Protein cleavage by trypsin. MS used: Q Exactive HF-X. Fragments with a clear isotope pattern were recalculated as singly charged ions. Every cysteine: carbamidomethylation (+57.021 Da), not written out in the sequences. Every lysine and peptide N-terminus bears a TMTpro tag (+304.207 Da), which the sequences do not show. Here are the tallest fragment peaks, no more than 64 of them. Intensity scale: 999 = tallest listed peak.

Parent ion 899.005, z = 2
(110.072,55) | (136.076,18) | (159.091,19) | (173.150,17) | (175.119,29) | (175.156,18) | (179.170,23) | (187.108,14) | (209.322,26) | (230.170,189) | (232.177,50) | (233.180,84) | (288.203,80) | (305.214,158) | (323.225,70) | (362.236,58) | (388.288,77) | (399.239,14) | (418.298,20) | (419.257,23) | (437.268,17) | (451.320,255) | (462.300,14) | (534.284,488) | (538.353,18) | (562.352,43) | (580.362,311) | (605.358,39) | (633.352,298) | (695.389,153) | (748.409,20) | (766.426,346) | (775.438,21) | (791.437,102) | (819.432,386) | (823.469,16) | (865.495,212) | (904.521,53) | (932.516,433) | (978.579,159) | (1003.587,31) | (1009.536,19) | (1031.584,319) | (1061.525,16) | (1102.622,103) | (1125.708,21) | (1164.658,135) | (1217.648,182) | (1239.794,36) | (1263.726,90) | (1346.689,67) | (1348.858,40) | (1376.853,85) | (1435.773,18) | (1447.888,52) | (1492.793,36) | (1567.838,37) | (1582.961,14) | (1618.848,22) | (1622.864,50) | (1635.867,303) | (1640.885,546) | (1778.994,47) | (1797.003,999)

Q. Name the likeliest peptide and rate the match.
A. GGDVWLVADEK
Probability: 0.99
Alternatives: none

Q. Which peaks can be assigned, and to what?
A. 159.091 -> immonium W; 305.214 -> whole tag; 362.236 -> b1; 399.239 -> int. VWL; 419.257 -> b2; 451.320 -> y1; 534.284 -> b3; 562.352 -> y2-H2O; 580.362 -> y2; 605.358 -> a4; 633.352 -> b4; 695.389 -> y3; 748.409 -> y4-H2O; 766.426 -> y4; 791.437 -> a5; 819.432 -> b5; 865.495 -> y5; 904.521 -> a6; 932.516 -> b6; 978.579 -> y6; 1003.587 -> a7; 1031.584 -> b7; 1102.622 -> b8; 1164.658 -> y7; 1217.648 -> b9; 1263.726 -> y8; 1346.689 -> b10; 1435.773 -> y10; 1797.003 -> p

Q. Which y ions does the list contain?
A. y1, y2, y3, y4, y5, y6, y7, y8 and y10.

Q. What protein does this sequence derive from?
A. GTP-binding protein 10 (GTPBP10, A0A9F2NVM4), residues 43 to 53.

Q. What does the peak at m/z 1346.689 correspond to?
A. That peak, m/z 1346.689, is b10: the first 10 residues (GGDVWLVADE), charge 1+.